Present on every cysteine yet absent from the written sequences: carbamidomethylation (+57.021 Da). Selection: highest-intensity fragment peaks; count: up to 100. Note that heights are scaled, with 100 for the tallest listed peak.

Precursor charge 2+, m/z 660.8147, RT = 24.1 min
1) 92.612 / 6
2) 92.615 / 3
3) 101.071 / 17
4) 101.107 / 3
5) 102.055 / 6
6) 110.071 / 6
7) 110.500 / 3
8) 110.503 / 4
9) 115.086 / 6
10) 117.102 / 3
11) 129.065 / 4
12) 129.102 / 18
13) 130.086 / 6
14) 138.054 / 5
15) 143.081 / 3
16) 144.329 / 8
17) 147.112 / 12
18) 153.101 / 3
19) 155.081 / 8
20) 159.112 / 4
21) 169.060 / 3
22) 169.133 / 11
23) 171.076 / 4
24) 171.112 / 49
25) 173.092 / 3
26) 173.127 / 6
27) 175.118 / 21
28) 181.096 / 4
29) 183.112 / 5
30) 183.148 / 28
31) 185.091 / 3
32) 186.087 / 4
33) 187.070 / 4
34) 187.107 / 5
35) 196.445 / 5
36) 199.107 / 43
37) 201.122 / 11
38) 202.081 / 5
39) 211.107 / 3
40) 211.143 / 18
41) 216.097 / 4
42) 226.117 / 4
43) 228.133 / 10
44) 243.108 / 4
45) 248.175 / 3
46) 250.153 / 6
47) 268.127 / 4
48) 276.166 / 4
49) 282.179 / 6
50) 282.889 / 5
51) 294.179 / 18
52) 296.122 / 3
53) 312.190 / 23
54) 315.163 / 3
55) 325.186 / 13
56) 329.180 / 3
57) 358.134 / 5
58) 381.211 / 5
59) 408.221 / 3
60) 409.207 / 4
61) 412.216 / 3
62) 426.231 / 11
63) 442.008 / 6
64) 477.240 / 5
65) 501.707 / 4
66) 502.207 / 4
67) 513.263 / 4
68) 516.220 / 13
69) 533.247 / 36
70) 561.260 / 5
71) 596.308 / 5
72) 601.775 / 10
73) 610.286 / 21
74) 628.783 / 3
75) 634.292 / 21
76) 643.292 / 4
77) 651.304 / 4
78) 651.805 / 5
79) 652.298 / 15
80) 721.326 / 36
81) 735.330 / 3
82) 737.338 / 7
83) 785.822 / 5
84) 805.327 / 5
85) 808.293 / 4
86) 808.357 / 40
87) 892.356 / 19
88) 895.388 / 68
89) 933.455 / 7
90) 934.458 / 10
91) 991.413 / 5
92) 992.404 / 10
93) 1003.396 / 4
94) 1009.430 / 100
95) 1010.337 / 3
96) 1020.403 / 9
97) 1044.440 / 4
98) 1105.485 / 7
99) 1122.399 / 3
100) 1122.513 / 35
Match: TPLNSSSTPCTR - confident, 99%
Calculated monoisotopic mass: 1319.6140 Da | Precursor mass error: +0.7 ppm | Share of listed intensity explained: 65% | Protein match: Zinc finger CCCH-type containing 11A (zc3h11a, A0A671UBU3) | Protein positions: 646-657 | Neutral mass: 1319.615 Da
Ion assignments: 175.118 is y1 | 276.166 is y2 | 533.247 is y4 | 634.292 is y5 | 721.326 is y6 | 808.357 is y7 | 895.388 is y8 | 1009.430 is y9 | 1122.513 is y10 | 610.286 is y11 2+ | 199.107 is b2 | 312.190 is b3 | 426.231 is b4 | 513.263 is b5 | 516.220 is y4-NH3 | 991.413 is y9-H2O | 992.404 is y9-NH3 | 1105.485 is y10-NH3 | 601.775 is y11-NH3 2+ | 181.096 is b2-H2O | 294.179 is b3-H2O | 408.221 is b4-H2O | 409.207 is b4-NH3 | 171.112 is a2 | 651.805 is p-H2O 2+ | 652.298 is p-NH3 2+ | 183.148 is int(PL-CO) | 202.081 is int(NS) | 211.143 is int(PL) | 228.133 is int(LN) | 315.163 is int(LNS) | 325.186 is int(PLN) | 412.216 is int(PLNS)

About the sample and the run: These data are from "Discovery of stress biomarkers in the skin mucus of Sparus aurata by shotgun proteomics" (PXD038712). This one is from Sparus aurata. Conditions of this sample: material: skin mucus; treatment: hypoxia. Enzyme used for proteolysis: trypsin. The mass spectrometer used for acquisition was Q Exactive.